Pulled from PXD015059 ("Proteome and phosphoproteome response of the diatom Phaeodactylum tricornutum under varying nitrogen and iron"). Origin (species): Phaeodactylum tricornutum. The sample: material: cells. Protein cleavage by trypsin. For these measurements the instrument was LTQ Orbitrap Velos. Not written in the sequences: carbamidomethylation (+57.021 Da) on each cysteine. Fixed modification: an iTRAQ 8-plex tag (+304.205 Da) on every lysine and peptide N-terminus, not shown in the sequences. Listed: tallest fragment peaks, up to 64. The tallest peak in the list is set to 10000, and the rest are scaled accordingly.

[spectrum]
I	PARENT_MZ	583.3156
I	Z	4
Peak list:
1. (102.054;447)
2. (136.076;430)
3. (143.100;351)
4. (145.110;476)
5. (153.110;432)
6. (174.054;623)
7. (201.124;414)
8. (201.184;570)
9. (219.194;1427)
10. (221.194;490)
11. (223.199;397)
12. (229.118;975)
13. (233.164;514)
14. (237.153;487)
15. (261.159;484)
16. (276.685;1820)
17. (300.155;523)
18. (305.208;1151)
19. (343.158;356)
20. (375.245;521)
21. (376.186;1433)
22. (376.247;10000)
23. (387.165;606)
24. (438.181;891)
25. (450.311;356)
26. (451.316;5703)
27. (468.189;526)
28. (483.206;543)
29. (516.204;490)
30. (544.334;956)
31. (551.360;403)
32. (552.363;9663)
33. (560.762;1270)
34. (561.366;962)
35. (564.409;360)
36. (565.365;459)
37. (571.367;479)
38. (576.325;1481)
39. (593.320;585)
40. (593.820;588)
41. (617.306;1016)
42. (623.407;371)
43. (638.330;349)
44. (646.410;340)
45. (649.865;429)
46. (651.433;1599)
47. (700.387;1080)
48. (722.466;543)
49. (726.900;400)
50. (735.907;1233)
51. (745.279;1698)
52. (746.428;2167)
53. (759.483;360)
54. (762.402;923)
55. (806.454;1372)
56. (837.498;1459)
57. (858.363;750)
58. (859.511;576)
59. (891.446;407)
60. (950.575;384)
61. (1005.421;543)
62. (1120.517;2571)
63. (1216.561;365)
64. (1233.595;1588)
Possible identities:
1. APAW[Dioxidation]ENDLFLDAVTK (likely, 80%)
Neutral mass: 2329.233 Da
Identified fragments:
102.054	imm. E
201.124	int VT
229.118	int DL
233.164	int LF-CO
261.159	int LF
276.685	y2++
300.155	int LDA
305.208	cleaved tag
343.158	int NDL
376.186	int DLF
376.247	b1+
387.165	int PAW[Dioxidation]
451.316	y1+
516.204	int PAW[Dioxidation]E
544.334	b3+
552.363	y2+
651.433	y3+
722.466	y4+
745.279	int PAW[Dioxidation]END
762.402	b4+
837.498	y5+
891.446	b5+
950.575	y6+
1120.517	b7+
1216.561	b8-NH3+
1233.595	b8+